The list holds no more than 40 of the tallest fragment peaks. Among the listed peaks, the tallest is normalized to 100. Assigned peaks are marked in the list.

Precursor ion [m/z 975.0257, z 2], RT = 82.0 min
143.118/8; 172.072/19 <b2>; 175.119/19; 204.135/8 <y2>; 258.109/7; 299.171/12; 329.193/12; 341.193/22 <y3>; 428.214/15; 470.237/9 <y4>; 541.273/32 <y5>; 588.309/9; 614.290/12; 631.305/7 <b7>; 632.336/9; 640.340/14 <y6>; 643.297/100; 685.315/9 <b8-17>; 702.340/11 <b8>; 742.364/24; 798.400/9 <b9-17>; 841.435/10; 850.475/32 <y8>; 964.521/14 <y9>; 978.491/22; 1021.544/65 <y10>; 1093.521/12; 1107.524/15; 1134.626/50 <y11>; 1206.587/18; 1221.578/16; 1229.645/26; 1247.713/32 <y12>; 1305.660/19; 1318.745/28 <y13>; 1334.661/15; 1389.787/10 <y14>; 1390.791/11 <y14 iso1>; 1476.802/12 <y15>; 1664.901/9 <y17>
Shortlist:
1. GNLSTSAAILGNPLVAEHGK (prob. 99%)
Error: -0.5 ppm
Backbone bonds with an ion: 15 of 19
Protein: Ba1 globin, like (hbba1, A0A8C4DPK7)
Location: 47-66
Species: Dicentrarchus labrax
Precursor neutral mass: 1948.037 Da
Cleavage: one end was not made by the enzyme

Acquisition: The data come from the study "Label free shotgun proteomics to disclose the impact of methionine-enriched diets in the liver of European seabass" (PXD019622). Species: Dicentrarchus labrax. Recorded for this sample: material: liver; time: 85 days of feeding. The protein sample was treated with trypsin for digestion. Data acquired on Q Exactive.